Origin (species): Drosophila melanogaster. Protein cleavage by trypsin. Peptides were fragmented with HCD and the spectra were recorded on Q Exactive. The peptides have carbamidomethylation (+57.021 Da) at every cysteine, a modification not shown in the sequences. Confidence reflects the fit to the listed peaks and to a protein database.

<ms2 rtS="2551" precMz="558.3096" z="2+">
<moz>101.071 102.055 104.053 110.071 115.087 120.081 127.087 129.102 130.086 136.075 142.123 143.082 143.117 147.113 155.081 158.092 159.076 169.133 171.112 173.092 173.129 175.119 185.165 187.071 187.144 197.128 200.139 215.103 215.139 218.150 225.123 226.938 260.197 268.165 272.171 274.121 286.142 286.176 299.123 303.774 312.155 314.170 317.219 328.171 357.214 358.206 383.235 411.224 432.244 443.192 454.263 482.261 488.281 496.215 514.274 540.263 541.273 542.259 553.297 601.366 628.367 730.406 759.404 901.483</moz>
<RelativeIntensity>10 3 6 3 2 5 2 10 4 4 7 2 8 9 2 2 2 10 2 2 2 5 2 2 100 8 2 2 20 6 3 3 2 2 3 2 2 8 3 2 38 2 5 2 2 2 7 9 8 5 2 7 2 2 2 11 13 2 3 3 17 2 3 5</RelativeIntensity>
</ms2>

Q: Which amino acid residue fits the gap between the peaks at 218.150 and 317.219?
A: For a gap of 99.069, the match is valine (V), with residue mass 99.068.

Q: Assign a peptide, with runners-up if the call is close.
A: TIAAMPVDVAK
Estimated confidence: 99%

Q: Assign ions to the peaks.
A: imm(M) 104.053, int. AA-28 115.087, y1-18 129.102, y1-17 130.086, int. AA 143.082, int. VA-28 143.117, y1 147.113, int. VA 171.112, a2 187.144, b2-18 197.128, y2-18 200.139, int. VD 215.103, b2 215.139, y2 218.150, b3-18 268.165, int. AAM 274.121, int. DVA 286.142, b3 286.176, int. PVD 312.155, int. VDV 314.170, y3 317.219, int. MPV 328.171, b4 357.214, int. PVDV 411.224, y4 432.244, int. MPVD 443.192, int. PVDVA 482.261, y6 628.367, y7 759.404, y9 901.483

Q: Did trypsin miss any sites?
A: Zero.

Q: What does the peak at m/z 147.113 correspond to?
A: The signal at m/z 147.113 corresponds to y1, namely the last residue (K), charge 1+.

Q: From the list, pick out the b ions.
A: b2, b3 and b4.